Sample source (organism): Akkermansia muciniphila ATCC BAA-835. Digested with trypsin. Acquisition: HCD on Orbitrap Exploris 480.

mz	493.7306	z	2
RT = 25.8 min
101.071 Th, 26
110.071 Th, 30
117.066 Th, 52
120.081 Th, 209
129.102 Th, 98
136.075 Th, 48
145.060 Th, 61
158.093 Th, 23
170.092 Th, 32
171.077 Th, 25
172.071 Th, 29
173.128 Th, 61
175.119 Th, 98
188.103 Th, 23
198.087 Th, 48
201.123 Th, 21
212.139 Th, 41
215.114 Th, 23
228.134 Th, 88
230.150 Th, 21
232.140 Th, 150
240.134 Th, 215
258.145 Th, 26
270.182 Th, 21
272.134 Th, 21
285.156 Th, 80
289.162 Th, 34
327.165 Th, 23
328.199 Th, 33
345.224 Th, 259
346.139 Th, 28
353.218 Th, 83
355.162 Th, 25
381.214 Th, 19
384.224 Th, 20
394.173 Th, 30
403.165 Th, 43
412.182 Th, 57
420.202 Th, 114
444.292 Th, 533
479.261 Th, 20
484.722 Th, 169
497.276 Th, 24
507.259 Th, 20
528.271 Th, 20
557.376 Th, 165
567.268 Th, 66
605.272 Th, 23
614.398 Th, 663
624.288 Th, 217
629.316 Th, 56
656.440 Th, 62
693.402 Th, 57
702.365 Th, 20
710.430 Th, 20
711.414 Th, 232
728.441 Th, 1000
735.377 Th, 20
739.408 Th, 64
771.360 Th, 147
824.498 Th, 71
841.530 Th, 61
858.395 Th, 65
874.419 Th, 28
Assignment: QSFGFMNR
Probability correct: 99%
Modifications: none
Monoisotopic mass: 985.4440 Da
Error: +2.7 ppm
Backbone bonds with an ion: 7 of 7
From protein: NfeD-like C-terminal domain-containing protein (Amuc_1624, B2UM00)
Position in protein: 46-53
Protein's organism: Akkermansia muciniphila
Order not shown by the fragments: none
Peak assignments:
101.071 Th, 26 = a1
110.071 Th, 30 = ?
117.066 Th, 52 = ?
120.081 Th, 209 = immonium F
129.102 Th, 98 = ?
136.075 Th, 48 = ?
145.060 Th, 61 = ?
158.093 Th, 23 = y1-NH3
170.092 Th, 32 = ?
171.077 Th, 25 = ?
172.071 Th, 29 = ?
173.128 Th, 61 = ?
175.119 Th, 98 = y1
188.103 Th, 23 = a2
198.087 Th, 48 = b2-H2O
201.123 Th, 21 = ?
212.139 Th, 41 = ?
215.114 Th, 23 = ?
228.134 Th, 88 = ?
230.150 Th, 21 = ?
232.140 Th, 150 = ?
240.134 Th, 215 = ?
258.145 Th, 26 = ?
270.182 Th, 21 = ?
272.134 Th, 21 = y2-NH3
285.156 Th, 80 = ?
289.162 Th, 34 = y2
327.165 Th, 23 = ?
328.199 Th, 33 = ?
345.224 Th, 259 = ?
346.139 Th, 28 = b3-NH3
353.218 Th, 83 = ?
355.162 Th, 25 = ?
381.214 Th, 19 = ?
384.224 Th, 20 = ?
394.173 Th, 30 = ?
403.165 Th, 43 = b4-NH3
412.182 Th, 57 = ?
420.202 Th, 114 = y3
444.292 Th, 533 = ?
479.261 Th, 20 = ?
484.722 Th, 169 = parent-H2O++
497.276 Th, 24 = ?
507.259 Th, 20 = ?
528.271 Th, 20 = ?
557.376 Th, 165 = ?
567.268 Th, 66 = y4
605.272 Th, 23 = ?
614.398 Th, 663 = ?
624.288 Th, 217 = y5
629.316 Th, 56 = ?
656.440 Th, 62 = ?
693.402 Th, 57 = ?
702.365 Th, 20 = ?
710.430 Th, 20 = ?
711.414 Th, 232 = ?
728.441 Th, 1000 = ?
735.377 Th, 20 = ?
739.408 Th, 64 = ?
771.360 Th, 147 = y6
824.498 Th, 71 = ?
841.530 Th, 61 = ?
858.395 Th, 65 = y7
874.419 Th, 28 = ?
Probably co-isolated: GSINGLVLGR, charge 2, m/z 493.29; its peaks: 145.060 is b2, 232.140 is y2, 258.145 is b3, 345.224 is y3, 444.292 is y4, 557.376 is y5, 614.398 is y6, 728.441 is y7, 841.530 is y8